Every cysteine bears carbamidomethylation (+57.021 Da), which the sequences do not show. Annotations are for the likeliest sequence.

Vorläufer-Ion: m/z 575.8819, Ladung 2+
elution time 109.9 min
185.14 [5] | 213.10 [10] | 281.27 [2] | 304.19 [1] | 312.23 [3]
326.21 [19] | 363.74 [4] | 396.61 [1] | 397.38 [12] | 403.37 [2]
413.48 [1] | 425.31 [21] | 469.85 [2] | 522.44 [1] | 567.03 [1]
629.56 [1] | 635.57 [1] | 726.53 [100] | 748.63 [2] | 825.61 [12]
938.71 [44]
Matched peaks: y2 +ER (304.19), y3 +V (403.37), y6 +PLI (726.53), y6++ (363.74), y7 +V (825.61), y8 +L (938.71), b2 +IV (213.10), b3 +L (326.21), b4 +V (425.31), b5 +P (522.44), b6 +L (635.57), b7 +I (748.63), a2 (185.14), a4 (397.38)
Top hit: IVLVPLIVER
Probability: 99%
Next best: none in contention
Modifications: none | Chemical formula: C55H99N13O13 | Precursor error: +0.6 ppm | Matched intensity: 95% | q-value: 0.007 | From protein: Uncharacterized protein (NWMN_0651, A0A0H3K7G8) | Protein's organism: Staphylococcus aureus | Specificity: one end was not made by the enzyme | Stretches of unproven order: I1-V2, E9-R10

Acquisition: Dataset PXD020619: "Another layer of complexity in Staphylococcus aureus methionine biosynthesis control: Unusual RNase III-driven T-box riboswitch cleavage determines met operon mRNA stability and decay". The sample derives from Staphylococcus aureus subsp. aureus str. Newman. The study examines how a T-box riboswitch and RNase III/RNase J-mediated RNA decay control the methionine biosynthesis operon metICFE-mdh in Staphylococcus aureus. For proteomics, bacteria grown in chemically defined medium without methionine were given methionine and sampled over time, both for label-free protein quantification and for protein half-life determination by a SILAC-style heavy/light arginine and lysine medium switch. enzyme=trypsin. Fragmentation type: CID. Fragment m/z values are accurate only to about 0.5.